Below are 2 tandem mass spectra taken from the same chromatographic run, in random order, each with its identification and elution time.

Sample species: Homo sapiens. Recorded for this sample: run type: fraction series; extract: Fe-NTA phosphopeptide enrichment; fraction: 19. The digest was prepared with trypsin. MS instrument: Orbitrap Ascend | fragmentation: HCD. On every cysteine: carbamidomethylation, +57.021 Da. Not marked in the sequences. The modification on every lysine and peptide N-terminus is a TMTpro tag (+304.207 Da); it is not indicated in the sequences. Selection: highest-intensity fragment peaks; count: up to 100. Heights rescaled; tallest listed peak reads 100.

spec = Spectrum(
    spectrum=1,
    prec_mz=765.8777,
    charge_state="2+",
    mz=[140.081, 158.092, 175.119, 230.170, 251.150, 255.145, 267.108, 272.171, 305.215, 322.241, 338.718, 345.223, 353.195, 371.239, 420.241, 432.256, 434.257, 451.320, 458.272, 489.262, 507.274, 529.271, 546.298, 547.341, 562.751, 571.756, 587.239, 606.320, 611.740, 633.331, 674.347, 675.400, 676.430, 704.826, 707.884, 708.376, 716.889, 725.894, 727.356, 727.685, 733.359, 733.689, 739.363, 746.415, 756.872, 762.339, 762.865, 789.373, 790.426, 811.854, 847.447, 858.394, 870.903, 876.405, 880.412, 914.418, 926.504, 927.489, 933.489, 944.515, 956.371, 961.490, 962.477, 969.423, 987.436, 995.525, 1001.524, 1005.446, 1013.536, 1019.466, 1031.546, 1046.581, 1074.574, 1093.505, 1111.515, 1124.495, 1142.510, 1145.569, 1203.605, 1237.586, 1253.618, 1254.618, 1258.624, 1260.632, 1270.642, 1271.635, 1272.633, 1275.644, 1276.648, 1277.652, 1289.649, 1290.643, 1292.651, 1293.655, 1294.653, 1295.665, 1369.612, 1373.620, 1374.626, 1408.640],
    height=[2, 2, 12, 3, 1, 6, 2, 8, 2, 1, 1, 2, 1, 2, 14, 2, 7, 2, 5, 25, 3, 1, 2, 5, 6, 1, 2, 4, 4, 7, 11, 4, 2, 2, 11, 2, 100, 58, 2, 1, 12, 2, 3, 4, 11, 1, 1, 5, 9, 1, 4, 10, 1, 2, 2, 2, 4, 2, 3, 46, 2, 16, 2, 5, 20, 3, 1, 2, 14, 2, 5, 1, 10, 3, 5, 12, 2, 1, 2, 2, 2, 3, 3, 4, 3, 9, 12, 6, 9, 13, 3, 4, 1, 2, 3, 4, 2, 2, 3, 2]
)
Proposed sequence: DS[Phospho]PTLSNSGIR
Probability correct: 99%
Alternatives: n/a
Fragment ions: 175.119 -> y1 +R, 345.223 -> y3 +GI, 432.256 -> y4 +S, 546.298 -> y5 +N, 633.331 -> y6 +S, 746.415 -> y7 +L, 944.515 -> y9 +PT, 1111.515 -> y10 +S[Phospho], 420.241 -> b1 +D, 587.239 -> b2 +S[Phospho], 158.092 -> y1-NH3, 529.271 -> y5-NH3, 926.504 -> y9-H2O, 927.489 -> y9-NH3, 1013.536 -> y10-H3PO4, 1093.505 -> y10-H2O, 507.274 -> y10-H3PO4²⁺, 489.262 -> b2-H3PO4, 880.412 -> b5-H2O, 1001.524 -> b7-H3PO4, 1145.569 -> b9-H3PO4, 716.889 -> precursor-H3PO4²⁺, 756.872 -> precursor-H2O²⁺, 305.215 -> tag ion
RT (min): 38.0

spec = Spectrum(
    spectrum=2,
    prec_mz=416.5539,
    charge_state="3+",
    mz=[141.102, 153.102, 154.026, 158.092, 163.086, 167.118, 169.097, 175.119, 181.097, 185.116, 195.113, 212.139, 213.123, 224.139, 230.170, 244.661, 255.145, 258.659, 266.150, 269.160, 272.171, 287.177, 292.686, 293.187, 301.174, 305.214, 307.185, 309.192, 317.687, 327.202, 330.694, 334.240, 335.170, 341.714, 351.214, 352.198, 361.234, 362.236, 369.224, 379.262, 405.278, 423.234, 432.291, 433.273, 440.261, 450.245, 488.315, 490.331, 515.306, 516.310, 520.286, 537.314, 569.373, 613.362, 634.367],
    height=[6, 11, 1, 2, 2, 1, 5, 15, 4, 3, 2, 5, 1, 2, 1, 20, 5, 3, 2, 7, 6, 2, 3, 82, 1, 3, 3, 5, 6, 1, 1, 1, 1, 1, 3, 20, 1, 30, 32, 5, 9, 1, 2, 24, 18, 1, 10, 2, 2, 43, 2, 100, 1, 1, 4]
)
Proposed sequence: GAT[Phospho]PPAPPR
Probability correct: 99%
Alternatives: n/a
Fragment ions: 175.119 -> y1 +R, 272.171 -> y2 +P, 369.224 -> y3 +P, 185.116 -> y3²⁺, 440.261 -> y4 +A, 537.314 -> y5 +P, 269.160 -> y5²⁺, 634.367 -> y6 +P, 317.687 -> y6²⁺, 362.236 -> b1 +G, 433.273 -> b2 +A, 158.092 -> y1-NH3, 255.145 -> y2-NH3, 351.214 -> y3-H2O, 352.198 -> y3-NH3, 423.234 -> y4-NH3, 520.286 -> y5-NH3, 516.310 -> b3-H3PO4, 613.362 -> b4-H3PO4, 334.240 -> a1, 405.278 -> a2, 141.102 -> internal-PA-CO, 167.118 -> internal-PP-CO, 169.097 -> internal-PA, 195.113 -> internal-PP, 266.150 -> internal-PPA, 305.214 -> tag ion
RT (min): 31.4